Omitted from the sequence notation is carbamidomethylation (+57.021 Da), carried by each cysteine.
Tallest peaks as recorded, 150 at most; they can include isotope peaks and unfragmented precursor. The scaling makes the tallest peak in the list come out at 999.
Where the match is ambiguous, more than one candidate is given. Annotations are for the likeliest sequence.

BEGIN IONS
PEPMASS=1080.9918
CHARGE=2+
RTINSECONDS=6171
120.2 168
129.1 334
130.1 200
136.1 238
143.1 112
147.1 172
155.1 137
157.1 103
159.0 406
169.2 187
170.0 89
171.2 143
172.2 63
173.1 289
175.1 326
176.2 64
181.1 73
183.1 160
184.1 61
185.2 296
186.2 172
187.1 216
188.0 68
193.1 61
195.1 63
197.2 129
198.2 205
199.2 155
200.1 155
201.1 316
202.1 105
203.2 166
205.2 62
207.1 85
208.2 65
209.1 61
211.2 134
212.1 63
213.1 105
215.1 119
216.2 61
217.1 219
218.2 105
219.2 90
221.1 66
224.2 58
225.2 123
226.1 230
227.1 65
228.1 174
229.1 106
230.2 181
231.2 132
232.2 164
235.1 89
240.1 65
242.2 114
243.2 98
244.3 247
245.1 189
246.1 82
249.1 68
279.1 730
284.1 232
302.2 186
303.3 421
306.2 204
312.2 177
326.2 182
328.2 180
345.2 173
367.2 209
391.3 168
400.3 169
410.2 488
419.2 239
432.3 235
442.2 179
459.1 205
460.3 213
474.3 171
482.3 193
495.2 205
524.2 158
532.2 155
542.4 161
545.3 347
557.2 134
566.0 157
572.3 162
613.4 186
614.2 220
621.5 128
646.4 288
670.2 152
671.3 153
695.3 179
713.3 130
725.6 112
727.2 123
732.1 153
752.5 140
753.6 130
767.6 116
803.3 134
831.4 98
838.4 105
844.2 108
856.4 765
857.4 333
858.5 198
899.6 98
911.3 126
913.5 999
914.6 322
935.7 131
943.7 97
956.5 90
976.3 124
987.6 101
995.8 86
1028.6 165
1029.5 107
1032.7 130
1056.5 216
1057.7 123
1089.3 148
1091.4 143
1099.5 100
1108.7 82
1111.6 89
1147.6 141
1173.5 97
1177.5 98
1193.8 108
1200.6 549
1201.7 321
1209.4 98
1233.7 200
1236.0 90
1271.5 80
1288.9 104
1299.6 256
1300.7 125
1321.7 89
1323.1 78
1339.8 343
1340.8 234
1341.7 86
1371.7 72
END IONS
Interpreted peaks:
175.1,y1
303.3,y3
432.3,y4
545.3,y5
646.4,y6
913.5,y9
1028.6,y10
572.3,y11^2+
1200.6,y12
1299.6,y13
279.1,b2
410.2,b3
557.2,b4
614.2,b5
157.1,y1-H2O
914.6,y9 M+1
1029.5,y10 M+1
1201.7,y12 M+1
1300.7,y13 M+1
Sequences that fit: {"M(ox)MMFGTFVGDDPAVTLEGAR": "70%", "MM(ox)MFGTFVGDDPAVTLEGAR": "25%"}
The site of the modification is ambiguous.
Protein: Valine--tRNA ligase (valS, I7G5N8)
Location: 499-518
Precursor neutral mass: 2159.969 Da

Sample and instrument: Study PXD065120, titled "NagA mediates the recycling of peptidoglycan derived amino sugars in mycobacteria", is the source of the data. Species: Mycolicibacterium smegmatis. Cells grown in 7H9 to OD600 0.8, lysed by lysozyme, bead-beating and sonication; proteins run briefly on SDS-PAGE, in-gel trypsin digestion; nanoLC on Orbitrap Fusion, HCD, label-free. Experimental condition: material: whole cells; medium: Middlebrook 7H9; time: mid-exponential phase (OD600 0.8); genotype: nagA deletion mutant. Peptides were generated by digestion with trypsin. Spectra were acquired on Orbitrap Fusion. Expect fragment mass errors of up to 0.5 m/z.